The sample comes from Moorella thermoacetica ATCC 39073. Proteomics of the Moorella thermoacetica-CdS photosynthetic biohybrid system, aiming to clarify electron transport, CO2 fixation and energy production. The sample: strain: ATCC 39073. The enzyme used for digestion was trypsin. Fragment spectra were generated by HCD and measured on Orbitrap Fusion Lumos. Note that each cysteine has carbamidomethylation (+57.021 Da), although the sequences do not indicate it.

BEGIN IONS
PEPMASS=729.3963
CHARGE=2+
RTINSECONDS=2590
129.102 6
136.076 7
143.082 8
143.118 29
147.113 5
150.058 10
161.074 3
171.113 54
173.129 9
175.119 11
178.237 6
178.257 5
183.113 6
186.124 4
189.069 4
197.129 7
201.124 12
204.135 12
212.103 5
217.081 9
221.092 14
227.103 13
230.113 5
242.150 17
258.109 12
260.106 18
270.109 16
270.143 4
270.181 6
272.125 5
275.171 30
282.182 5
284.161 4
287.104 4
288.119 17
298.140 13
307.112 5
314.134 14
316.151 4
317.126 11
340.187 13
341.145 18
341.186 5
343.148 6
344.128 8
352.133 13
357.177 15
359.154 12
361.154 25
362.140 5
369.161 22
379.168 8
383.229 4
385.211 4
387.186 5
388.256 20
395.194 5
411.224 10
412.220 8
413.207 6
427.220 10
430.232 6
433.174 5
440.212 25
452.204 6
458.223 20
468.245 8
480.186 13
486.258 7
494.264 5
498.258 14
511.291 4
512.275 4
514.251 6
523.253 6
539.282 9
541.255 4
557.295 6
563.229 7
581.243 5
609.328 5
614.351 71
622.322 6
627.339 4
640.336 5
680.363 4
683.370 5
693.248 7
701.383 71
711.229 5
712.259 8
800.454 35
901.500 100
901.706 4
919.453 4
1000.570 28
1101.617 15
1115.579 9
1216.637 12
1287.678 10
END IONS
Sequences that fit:
* VAADTVTVSPEIAGK, 99%
Modifications: none
Molecular formula: C63H108N16O23
Theoretical neutral mass: 1456.7773 Da
Order not shown by the fragments: V1-A2, P10-E11
Fragment matches:
mz,ion
901.50,y9
614.35,y6
701.38,y7
171.11,b2
800.45,y8
275.17,y3
143.12,a2
1000.57,y10
440.21,b5-H2O
458.22,b5
388.26,y4
288.12,internal-ADT
242.15,b3
270.11,internal-ADT-H2O
1101.62,y11
357.18,b4
314.13,internal-SPE
298.14,internal-DTV-H2O
340.19,internal-PEI
227.10,internal-PE
258.11,internal-AAD
359.15,internal-AADT
204.14,y2
1216.64,y12
201.12,internal-TV
1287.68,y13
411.22,internal-PEIA
427.22,internal-SPEI
539.28,b6-H2O
217.08,internal-DT
173.13,internal-TV-CO
468.25,internal-PEIAG
143.08,internal-AA
183.11,internal-TV-H2O
430.23,a5
557.30,b6
129.10,y1-H2O
683.37,y7-H2O
640.34,b7-H2O
147.11,y1
387.19,internal-ADTV
385.21,internal-TVSP
186.12,y2-H2O
284.16,internal-VSP
316.15,internal-DTV